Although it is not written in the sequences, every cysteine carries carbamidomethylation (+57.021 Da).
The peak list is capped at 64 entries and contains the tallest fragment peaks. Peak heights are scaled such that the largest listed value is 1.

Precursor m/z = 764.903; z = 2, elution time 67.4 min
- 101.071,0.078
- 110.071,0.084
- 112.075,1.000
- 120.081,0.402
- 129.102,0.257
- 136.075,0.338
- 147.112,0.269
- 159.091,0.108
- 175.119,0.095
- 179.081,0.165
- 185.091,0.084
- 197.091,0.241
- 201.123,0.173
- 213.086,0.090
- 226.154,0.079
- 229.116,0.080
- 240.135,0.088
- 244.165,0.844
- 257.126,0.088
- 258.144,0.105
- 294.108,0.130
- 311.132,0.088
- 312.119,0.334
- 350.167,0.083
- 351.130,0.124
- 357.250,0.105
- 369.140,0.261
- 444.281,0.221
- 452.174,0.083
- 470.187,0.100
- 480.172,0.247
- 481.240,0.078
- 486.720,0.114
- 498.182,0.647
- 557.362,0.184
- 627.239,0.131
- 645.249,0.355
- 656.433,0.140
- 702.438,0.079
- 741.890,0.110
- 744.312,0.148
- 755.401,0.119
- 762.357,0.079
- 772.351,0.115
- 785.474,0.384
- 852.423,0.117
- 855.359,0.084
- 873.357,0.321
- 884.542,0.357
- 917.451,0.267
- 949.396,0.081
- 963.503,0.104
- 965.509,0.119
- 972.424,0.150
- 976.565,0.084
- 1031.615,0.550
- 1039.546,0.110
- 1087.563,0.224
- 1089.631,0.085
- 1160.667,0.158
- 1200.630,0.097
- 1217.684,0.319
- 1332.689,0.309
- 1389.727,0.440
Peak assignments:
- 147.112: y1
- 244.165: y2
- 357.250: y3
- 444.281: y4
- 557.362: y5
- 656.433: y6
- 785.474: y7
- 884.542: y8
- 1031.615: y9
- 1160.667: y10
- 1217.684: y11
- 1332.689: y12
- 1389.727: y13
- 197.091: b2
- 312.119: b3
- 369.140: b4
- 498.182: b5
- 645.249: b6
- 744.312: b7
- 873.357: b8
- 972.424: b9
- 129.102: y1-H2O
- 226.154: y2-H2O
- 1200.630: y11-NH3
- 179.081: b2-H2O
- 294.108: b3-H2O
- 351.130: b4-H2O
- 480.172: b5-H2O
- 627.239: b6-H2O
- 855.359: b8-H2O
- 112.075: a1
- 470.187: a5
- 201.123: internal-IS
- 229.116: internal-VE
- 120.081: immonium F
Match: [Acetyl]-PGDGEFVEVISLPK (fairly confident)
Modified residues: acetylation on the N-terminus; Calculated mass: 1527.7821 Da; Matched intensity: 75%; Backbone bonds with an ion: 13 of 13; Protein's organism: Homo sapiens; Observed mass: 1527.791 Da

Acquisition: The sample was taken from Homo sapiens. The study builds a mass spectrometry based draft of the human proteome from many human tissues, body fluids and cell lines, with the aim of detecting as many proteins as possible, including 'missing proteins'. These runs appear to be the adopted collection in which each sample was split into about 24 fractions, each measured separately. Digestion was done with trypsin. Fragmentation method: HCD.